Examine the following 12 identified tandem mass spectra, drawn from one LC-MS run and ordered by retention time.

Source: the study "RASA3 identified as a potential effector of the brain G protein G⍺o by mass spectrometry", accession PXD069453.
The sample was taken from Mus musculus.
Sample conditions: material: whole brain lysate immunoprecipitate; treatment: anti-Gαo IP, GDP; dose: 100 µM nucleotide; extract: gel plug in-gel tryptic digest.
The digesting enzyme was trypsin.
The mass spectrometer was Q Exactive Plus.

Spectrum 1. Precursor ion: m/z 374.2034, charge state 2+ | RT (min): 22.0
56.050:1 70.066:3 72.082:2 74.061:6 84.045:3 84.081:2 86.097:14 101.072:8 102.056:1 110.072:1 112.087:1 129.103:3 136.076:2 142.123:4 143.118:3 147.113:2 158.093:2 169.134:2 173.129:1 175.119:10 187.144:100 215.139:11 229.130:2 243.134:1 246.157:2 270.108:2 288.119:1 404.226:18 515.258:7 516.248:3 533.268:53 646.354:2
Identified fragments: 175.12 -> y(1)+ +R | 246.16 -> y(2)+ +A | 404.23 -> y(4)+ +GT | 533.27 -> y(5)+ +E | 646.35 -> y(6)+ +I | 215.14 -> b(2)+ +TI | 158.09 -> y(1)-NH3+ | 229.13 -> y(2)-NH3+ | 515.26 -> y(5)-H2O+ | 74.06 -> a(1)+ | 187.14 -> a(2)+ | 243.13 -> IE internal | 270.11 -> EGT-H2O internal | 288.12 -> EGT internal | 84.05 -> imm. E-H2O | 86.10 -> imm. L/I | 102.06 -> imm. E | 112.09 -> imm. R-NH3
Putative IDs:
#1 TIEGTAR [0.99]
Bond coverage: 5 of 6
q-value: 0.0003
Order not fixed by the main ion series: G4-T5

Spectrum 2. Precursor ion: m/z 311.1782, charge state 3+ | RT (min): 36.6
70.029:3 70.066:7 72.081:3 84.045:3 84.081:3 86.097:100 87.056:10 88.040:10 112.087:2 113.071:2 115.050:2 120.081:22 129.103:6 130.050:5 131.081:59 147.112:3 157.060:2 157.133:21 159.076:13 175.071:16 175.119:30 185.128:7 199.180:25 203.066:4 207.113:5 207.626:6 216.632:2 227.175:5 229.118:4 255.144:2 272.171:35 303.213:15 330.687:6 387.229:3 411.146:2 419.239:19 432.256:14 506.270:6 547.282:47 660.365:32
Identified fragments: 175.12 -> y(1)+ +R | 303.21 -> y(2)+ +K | 432.26 -> y(3)+ +E | 216.63 -> y(3)++ | 547.28 -> y(4)+ +D | 660.37 -> y(5)+ +L | 330.69 -> y(5)++ | 387.23 -> y(6)++ +L | 159.08 -> b(2)+ +SA | 207.63 -> y(3)-H2O++ | 131.08 -> a(2)+ | 157.13 -> AL-CO internal | 185.13 -> AL internal | 199.18 -> LL-CO internal | 227.18 -> LL internal | 229.12 -> LD internal | 84.05 -> imm. E-H2O | 84.08 -> imm. K-NH3 | 86.10 -> imm. L/I | 88.04 -> imm. D | 112.09 -> imm. R-NH3
Putative IDs:
#1 SALLDEKR [0.99]
Bond coverage: 6 of 7
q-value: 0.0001
From protein: Myosin-10 (Myh10, Q61879)
Organism: Mus musculus
Order not fixed by the main ion series: S1-A2

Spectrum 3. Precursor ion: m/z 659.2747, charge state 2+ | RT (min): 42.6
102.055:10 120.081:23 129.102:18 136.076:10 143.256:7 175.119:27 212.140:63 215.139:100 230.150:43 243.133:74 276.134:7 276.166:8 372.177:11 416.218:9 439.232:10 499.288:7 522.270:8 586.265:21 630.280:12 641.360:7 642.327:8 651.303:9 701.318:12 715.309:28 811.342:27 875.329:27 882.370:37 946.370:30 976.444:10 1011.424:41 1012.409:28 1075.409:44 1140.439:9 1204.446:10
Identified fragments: 175.12 -> y(1)+ +R | 276.17 -> y(2)+ +T | 439.23 -> y(3)+ +Y | 586.27 -> y(4)+ +M(ox) | 715.31 -> y(5)+ +E | 875.33 -> y(6)+ +C(cam) | 946.37 -> y(7)+ +A | 1075.41 -> y(8)+ +E | 1204.45 -> y(9)+ +E | 243.13 -> b(2)+ +IE | 372.18 -> b(3)+ +E | 522.27 -> y(4)-CH4SO+ | 811.34 -> y(6)-CH4SO+ | 1011.42 -> y(8)-CH4SO+ | 215.14 -> a(2)+ | 102.06 -> imm. E | 136.08 -> imm. Y
Putative IDs:
#1 IEEAC(cam)EM(ox)YTR [0.99]
Bond coverage: 9 of 9
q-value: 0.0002
From protein: Beta-soluble NSF attachment protein (Napb, P28663)
Organism: Mus musculus
Order not fixed by the main ion series: none

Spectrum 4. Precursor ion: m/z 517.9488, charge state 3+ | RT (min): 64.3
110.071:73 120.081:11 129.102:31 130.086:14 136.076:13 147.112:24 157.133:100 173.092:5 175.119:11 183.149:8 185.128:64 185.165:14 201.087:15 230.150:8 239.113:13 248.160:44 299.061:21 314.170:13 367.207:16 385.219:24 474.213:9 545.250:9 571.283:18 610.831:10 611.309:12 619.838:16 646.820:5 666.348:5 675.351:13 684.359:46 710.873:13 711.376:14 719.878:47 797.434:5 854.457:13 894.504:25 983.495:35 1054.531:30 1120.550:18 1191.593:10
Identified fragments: 147.11 -> y(1)+ +K | 248.16 -> y(2)+ +T | 385.22 -> y(3)+ +H | 571.28 -> y(5)+ +GE | 894.50 -> y(8)+ +PIL | 619.84 -> y(11)++ +MGR | 719.88 -> y(13)++ +AE | 185.13 -> b(2)+ +IA | 314.17 -> b(3)+ +E | 129.10 -> y(1)-H2O+ | 130.09 -> y(1)-NH3+ | 230.15 -> y(2)-H2O+ | 367.21 -> y(3)-H2O+ | 610.83 -> y(11)-H2O++ | 675.35 -> y(12)-H2O++ | 710.87 -> y(13)-H2O++ | 157.13 -> a(2)+ | 173.09 -> AE-CO internal | 201.09 -> AE internal | 239.11 -> HT internal | 474.21 -> EMGR internal | 110.07 -> imm. H | 711.38 -> y(13)-H2O++ 13C
Putative IDs:
#1 IAEMGRPILGEHTK [0.99]
Bond coverage: 8 of 13
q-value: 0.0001
Order not fixed by the main ion series: M4-R6, P7-L9, G10-E11

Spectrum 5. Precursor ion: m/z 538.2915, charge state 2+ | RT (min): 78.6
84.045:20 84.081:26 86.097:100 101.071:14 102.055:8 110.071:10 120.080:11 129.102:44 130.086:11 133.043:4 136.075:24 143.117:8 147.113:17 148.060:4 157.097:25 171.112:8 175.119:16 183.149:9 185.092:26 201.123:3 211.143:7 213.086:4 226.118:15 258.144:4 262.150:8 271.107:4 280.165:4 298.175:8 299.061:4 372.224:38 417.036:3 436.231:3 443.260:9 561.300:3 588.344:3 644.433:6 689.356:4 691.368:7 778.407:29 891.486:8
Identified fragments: 147.11 -> y(1)+ +K | 372.22 -> y(3)+ +PQ | 443.26 -> y(4)+ +A | 691.37 -> y(6)+ +TF | 778.41 -> y(7)+ +S | 891.49 -> y(8)+ +L | 185.09 -> b(2)+ +SP | 298.18 -> b(3)+ +L | 129.10 -> y(1)-H2O+ | 130.09 -> y(1)-NH3+ | 258.14 -> y(2)-NH3+ | 280.17 -> b(3)-H2O+ | 157.10 -> a(2)+ | 183.15 -> PL-CO internal | 201.12 -> LS internal | 211.14 -> PL internal | 226.12 -> PQ internal | 84.05 -> imm. Q-NH3 | 84.08 -> imm. K-NH3 | 86.10 -> imm. L/I | 101.07 -> imm. Q | 120.08 -> imm. F
Putative IDs:
#1 SPLSTFAPQK [0.99]
Bond coverage: 6 of 9
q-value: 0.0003
From protein: Protocadherin 9 (Pcdh9, F8VPK8)
Organism: Mus musculus
Order not fixed by the main ion series: S1-P2, T5-F6, P8-Q9

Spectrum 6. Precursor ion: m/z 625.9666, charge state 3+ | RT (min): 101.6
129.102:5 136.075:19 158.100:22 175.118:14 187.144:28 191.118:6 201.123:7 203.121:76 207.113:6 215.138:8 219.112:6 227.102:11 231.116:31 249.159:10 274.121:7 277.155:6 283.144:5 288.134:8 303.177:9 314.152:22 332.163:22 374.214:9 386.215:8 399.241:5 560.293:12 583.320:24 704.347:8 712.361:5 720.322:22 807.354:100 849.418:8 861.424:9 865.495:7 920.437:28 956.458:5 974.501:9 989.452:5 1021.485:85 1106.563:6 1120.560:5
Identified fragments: 175.12 -> y(1)+ +R | 583.32 -> y(5)+ | 712.36 -> y(6)+ +E | 849.42 -> y(7)+ +H | 1106.56 -> y(10)+ +SGL | 704.35 -> y(13)++ +DSV | 288.13 -> b(3)-H2O+ | 136.08 -> imm. Y
Putative IDs:
#1 ASFYDSVSGLHEPPVDR [0.90]
Bond coverage: 6 of 16
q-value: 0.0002
From protein: Myosin-10 (Myh10, Q5SV64)
Organism: Mus musculus
Order not fixed by the main ion series: A1-Y4, D5-V7, S8-L10, P13-D16

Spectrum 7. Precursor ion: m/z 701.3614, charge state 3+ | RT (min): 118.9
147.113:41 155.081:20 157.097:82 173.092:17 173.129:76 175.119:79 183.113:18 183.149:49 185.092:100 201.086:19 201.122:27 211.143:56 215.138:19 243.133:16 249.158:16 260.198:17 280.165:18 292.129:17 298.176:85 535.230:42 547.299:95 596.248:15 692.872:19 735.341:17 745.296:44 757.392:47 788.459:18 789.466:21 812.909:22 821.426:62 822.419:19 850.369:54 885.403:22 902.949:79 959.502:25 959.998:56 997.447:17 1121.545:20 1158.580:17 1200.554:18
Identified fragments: 175.12 -> y(1)+ +R | 692.87 -> y(12)++ | 757.39 -> y(13)++ +E | 821.43 -> y(14)++ +Q | 902.95 -> y(15)++ +Y | 959.50 -> y(16)++ +L | 185.09 -> b(2)+ +SP | 298.18 -> b(3)+ +L | 812.91 -> y(14)-NH3++ | 280.17 -> b(3)-H2O+ | 157.10 -> a(2)+ | 173.09 -> AE-CO internal | 183.15 -> PL-CO internal | 201.09 -> AE internal | 211.14 -> PL internal | 292.13 -> YQ internal | 960.00 -> y(16)++ 13C
Putative IDs:
#1 SPLYQEC(cam)LLAEAEGRPLR [0.90]
Bond coverage: 6 of 17
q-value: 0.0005
From protein: Regulator of G-protein signaling 14 (Rgs14, P97492)
Organism: Mus musculus
Order not fixed by the main ion series: S1-P2, C7-L17

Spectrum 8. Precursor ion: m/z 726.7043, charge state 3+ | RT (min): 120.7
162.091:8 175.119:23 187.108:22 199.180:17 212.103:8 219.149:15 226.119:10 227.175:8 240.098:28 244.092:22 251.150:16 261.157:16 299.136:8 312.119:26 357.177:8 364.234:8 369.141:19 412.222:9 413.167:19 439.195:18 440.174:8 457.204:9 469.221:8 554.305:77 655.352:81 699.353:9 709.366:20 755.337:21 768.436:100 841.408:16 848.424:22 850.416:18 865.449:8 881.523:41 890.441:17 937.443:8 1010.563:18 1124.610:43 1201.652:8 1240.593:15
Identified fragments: 175.12 -> y(1)+ +R | 554.31 -> y(5)+ | 655.35 -> y(6)+ +T | 768.44 -> y(7)+ +L | 881.52 -> y(8)+ +L | 1010.56 -> y(9)+ +E | 1124.61 -> y(10)+ +N | 457.20 -> b(4)+ | 755.34 -> b(7)+ +PSN | 240.10 -> b(2)-NH3+ | 369.14 -> b(3)-NH3+ | 439.20 -> b(4)-H2O+ | 440.17 -> b(4)-NH3+ | 937.44 -> b(9)-H2O+ | 187.11 -> SV internal | 199.18 -> LL-CO internal | 226.12 -> PQ internal | 227.18 -> LL internal | 244.09 -> NE internal | 299.14 -> PSN internal | 357.18 -> NEL internal | 412.22 -> PSNL internal
Putative IDs:
#1 QQEAPSNLSVNELLTPQGPR [0.90]
Bond coverage: 9 of 19
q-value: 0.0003
From protein: non-specific serine/threonine protein kinase (Araf, Q8CAD1)
Organism: Mus musculus
Order not fixed by the main ion series: Q1-A4, P5-N7, L8-V10, P16-P19

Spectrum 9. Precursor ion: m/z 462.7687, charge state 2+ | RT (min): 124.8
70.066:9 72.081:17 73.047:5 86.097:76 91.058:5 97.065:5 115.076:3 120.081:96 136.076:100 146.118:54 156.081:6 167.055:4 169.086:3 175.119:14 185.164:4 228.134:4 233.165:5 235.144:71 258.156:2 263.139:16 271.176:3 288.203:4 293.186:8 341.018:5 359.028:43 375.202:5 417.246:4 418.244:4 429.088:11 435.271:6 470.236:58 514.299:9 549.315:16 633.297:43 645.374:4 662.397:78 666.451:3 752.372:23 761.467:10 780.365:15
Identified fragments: 175.12 -> y(1)+ +R | 288.20 -> y(2)+ +L | 435.27 -> y(3)+ +F | 549.32 -> y(4)+ +N | 662.40 -> y(5)+ +L | 761.47 -> y(6)+ +V | 263.14 -> b(2)+ +YV | 271.18 -> y(2)-NH3+ | 418.24 -> y(3)-NH3+ | 645.37 -> y(5)-NH3+ | 235.14 -> a(2)+ | 228.13 -> LN internal | 375.20 -> LNF internal | 72.08 -> imm. V | 86.10 -> imm. L/I | 120.08 -> imm. F | 136.08 -> imm. Y
Putative IDs:
#1 YVLNFLR [0.99]
Bond coverage: 6 of 6
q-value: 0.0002
From protein: BTB/POZ domain-containing protein KCTD6 (Kctd6, Q8BNL5)
Organism: Mus musculus
Order not fixed by the main ion series: none

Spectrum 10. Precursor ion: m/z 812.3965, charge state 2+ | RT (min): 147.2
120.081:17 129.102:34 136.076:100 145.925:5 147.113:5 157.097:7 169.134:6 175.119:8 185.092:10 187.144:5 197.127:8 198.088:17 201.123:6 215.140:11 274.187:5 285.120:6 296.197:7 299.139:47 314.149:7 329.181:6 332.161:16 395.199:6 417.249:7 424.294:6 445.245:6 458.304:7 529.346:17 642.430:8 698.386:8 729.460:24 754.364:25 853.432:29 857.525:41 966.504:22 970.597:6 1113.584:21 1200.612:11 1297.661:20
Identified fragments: 147.11 -> y(1)+ +K | 754.36 -> y(6)+ | 853.43 -> y(7)+ +V | 966.50 -> y(8)+ +L | 1113.58 -> y(9)+ +F | 1200.61 -> y(10)+ +S | 1297.66 -> y(11)+ +P | 129.10 -> y(1)-H2O+ | 299.14 -> a(2)+ | 157.10 -> PS-CO internal | 185.09 -> PS internal | 314.15 -> PSF-H2O internal | 332.16 -> PSF internal | 445.25 -> PSFL internal | 120.08 -> imm. F | 136.08 -> imm. Y
Putative IDs:
#1 YYPSFLVSDLYEK [0.90]
Bond coverage: 7 of 12
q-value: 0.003
From protein: Sorting nexin-25 (Snx25, Q3ZT31)
Organism: Mus musculus
Order not fixed by the main ion series: S8-E12

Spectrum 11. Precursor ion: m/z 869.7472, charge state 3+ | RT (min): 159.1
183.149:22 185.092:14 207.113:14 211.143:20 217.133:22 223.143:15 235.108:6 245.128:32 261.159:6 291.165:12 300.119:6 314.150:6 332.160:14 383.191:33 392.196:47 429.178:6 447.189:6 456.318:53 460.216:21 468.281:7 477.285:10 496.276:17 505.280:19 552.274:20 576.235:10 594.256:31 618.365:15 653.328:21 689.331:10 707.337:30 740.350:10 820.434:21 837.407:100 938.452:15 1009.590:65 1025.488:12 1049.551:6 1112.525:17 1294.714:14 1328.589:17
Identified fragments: 291.17 -> y(3)+ +SGK | 552.27 -> y(6)+ +GGF | 653.33 -> y(7)+ +T | 740.35 -> y(8)+ +S | 837.41 -> y(9)+ +P | 938.45 -> y(10)+ +T | 1025.49 -> y(11)+ +S | 1112.53 -> y(12)+ +S | 1328.59 -> y(14)+ +SE | 300.12 -> b(3)+ +SDP | 447.19 -> b(4)+ +F | 594.26 -> b(5)+ +F | 707.34 -> b(6)+ +I | 820.43 -> b(7)+ +L | 429.18 -> b(4)-H2O+ | 576.24 -> b(5)-H2O+ | 689.33 -> b(6)-H2O+ | 183.15 -> LP-CO internal | 185.09 -> PS internal | 207.11 -> SF-CO internal | 211.14 -> LP internal | 217.13 -> PF-CO internal | 235.11 -> SF internal | 245.13 -> PF internal | 261.16 -> FI internal | 314.15 -> PSF-H2O internal | 332.16 -> PSF internal | 392.20 -> PFF internal | 460.22 -> PSFQ internal | 505.28 -> PFFI internal | 618.37 -> PFFIL internal
Putative IDs:
#1 SDPFFILPSFQSESSTPSTGGFSGK [0.98]
Bond coverage: 14 of 24
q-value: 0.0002
From protein: Brefeldin A-inhibited guanine nucleotide-exchange protein 3 (Arfgef3, Q3UGY8)
Organism: Mus musculus
Order not fixed by the main ion series: S1-P3, P8-Q11, S12-E13, G20-F22, S23-K25

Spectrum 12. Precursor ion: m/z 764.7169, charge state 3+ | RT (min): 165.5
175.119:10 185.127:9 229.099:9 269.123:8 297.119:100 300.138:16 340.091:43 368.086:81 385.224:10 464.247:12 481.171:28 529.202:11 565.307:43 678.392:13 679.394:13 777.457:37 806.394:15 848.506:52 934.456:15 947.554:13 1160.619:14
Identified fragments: 175.12 -> y(1)+ +R | 565.31 -> y(5)+ | 678.39 -> y(6)+ +I | 777.46 -> y(7)+ +V | 848.51 -> y(8)+ +A | 947.55 -> y(9)+ +V | 297.12 -> b(3)+ +(pyro)-QGQ | 385.22 -> y(4)-NH3+ | 529.20 -> b(5)-H2O+ | 269.12 -> a(3)+ | 185.13 -> AI internal | 229.10 -> PM internal | 300.14 -> PMA internal
Putative IDs:
#1 (pyro)-QGQYSPMAIEEQVAVIYAGVR [0.90]
Bond coverage: 7 of 20
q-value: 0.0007
From protein: ATP synthase F(1) complex subunit alpha, mitochondrial (Atp5f1a, Q03265)
Organism: Mus musculus
Order not fixed by the main ion series: Q1-Q3, Y4-Q12, Y17-V20